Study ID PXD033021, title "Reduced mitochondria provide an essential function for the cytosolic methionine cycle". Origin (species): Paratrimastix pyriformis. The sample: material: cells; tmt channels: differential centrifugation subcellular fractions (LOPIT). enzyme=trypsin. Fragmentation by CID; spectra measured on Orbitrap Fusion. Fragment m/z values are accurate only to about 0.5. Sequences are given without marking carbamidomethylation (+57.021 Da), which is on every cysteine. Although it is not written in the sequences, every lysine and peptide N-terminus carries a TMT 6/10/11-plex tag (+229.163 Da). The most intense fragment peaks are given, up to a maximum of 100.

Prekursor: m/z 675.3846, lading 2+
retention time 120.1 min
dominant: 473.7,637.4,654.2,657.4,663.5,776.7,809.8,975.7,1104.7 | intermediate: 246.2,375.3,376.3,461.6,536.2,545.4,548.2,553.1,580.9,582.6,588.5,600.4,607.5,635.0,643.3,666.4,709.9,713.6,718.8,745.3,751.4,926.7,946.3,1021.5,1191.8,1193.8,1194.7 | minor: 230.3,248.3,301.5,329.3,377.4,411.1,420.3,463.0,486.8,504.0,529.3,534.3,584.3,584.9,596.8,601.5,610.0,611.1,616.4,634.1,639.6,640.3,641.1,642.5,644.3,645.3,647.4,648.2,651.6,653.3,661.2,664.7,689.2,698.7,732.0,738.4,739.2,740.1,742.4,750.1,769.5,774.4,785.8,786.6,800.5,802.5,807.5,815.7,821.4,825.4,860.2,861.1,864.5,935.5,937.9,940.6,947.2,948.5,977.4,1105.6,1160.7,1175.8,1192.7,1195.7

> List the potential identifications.
1) VSLALFDEAR (almost certain)

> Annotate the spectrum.
246.2	y_2
329.3	b_1
375.3	y_3
600.4	b_4
601.5	b_4 13C
637.4	y_5
666.4	precursor-H2O^2+
713.6	b_5
975.7	b_7
1021.5	y_9
1104.7	b_8
1105.6	b_8 13C
1175.8	b_9

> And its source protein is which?
TBC1 domain family member 24 (PAPYR_4055, A0ABQ8UQJ2), residues 207 to 216.

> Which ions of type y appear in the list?
y2, y3, y5 and y9.

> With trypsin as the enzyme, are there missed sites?
No, none.